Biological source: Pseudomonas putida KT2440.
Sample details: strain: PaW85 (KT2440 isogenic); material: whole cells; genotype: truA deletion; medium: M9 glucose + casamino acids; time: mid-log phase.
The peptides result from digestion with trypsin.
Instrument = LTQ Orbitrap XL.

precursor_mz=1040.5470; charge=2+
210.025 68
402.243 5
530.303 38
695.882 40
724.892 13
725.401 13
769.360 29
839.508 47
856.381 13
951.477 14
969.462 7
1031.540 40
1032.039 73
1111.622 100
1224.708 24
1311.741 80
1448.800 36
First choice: IFADNAHSIGNTPLVQINR, 90%
PTMs: none; Formula: C91H146N28O28; Theoretical neutral mass: 2079.0861 Da; Matched intensity: 83%; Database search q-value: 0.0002; From protein: Cysteine synthase (cysK, Q88E95); Protein positions: 4-22; Measured neutral mass: 2079.079 Da
Explained peaks: 402.243 (y3) | 530.303 (y4) | 839.508 (y7) | 1111.622 (y10) | 1224.708 (y11) | 1311.741 (y12) | 1448.800 (y13) | 724.892 (y13^2) | 769.360 (b7) | 856.381 (b8) | 969.462 (b9) | 951.477 (b9-18) | 1031.540 (precursor-18^2) | 1032.039 (precursor-17^2) | 725.401 (y13^2 13C)